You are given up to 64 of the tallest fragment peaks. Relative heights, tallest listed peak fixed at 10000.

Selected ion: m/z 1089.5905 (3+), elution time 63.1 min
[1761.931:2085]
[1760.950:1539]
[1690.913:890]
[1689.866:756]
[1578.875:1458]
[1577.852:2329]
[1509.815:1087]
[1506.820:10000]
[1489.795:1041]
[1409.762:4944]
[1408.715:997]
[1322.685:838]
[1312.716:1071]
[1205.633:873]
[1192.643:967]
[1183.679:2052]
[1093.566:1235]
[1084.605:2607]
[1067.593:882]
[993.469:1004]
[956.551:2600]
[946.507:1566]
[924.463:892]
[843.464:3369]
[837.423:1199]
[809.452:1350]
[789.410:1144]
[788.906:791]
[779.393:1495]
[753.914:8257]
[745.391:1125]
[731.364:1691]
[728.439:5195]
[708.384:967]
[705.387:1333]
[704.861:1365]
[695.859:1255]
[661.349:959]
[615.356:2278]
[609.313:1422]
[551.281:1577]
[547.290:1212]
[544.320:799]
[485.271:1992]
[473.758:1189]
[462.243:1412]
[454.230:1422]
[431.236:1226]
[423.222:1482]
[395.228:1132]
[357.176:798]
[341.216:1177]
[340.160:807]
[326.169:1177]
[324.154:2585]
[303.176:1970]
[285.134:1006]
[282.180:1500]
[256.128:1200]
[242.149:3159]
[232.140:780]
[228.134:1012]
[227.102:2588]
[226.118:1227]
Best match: KLAGDPNLHFVESPALAPPEVQIDIALQQR
Posterior probability: 0.50
Alternative assignments: KLAGDPNLHFVESPALAPPEVQIDLALQQR 0.50
The I/L forms fit the peaks equally well.
Peak annotations, assuming the first: 1506.820 = y13 | 753.914 = y13++ | 728.439 = y6 | 1409.762 = y12 | 843.464 = y7 | 242.149 = internal QI | 1084.605 = y9 | 956.551 = y8 | 227.102 = internal PE | 324.154 = internal PPE | 1577.852 = y14 | 615.356 = y5 | 1183.679 = y10 | 485.271 = b5 | 303.176 = y2 | 551.281 = internal PPEVQ | 946.507 = b9 | 282.180 = internal PAL | 423.222 = internal PPEV | 454.230 = internal PEVQ | 609.313 = internal PNLHF | 462.243 = internal PNLH | 704.861 = b13++ | 809.452 = b8 | 705.387 = y12++ | 695.859 = b13-H2O++ | 1093.566 = b10 | 431.236 = y3 | 547.290 = b10++ | 256.128 = internal SPA | 473.758 = b9++ | 341.216 = internal VQI | 326.169 = internal PEV | 789.410 = b15++ M+1 | 1312.716 = y11 | 1489.795 = y13-NH3 | 228.134 = internal NL | 285.134 = internal HF | 1408.715 = b13 | 708.384 = internal PNLHFV | 1192.643 = b11 | 661.349 = b12++ | 544.320 = y4 | 357.176 = internal EVQ | 788.906 = b15++

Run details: Digested with trypsin. The fragments were produced by HCD.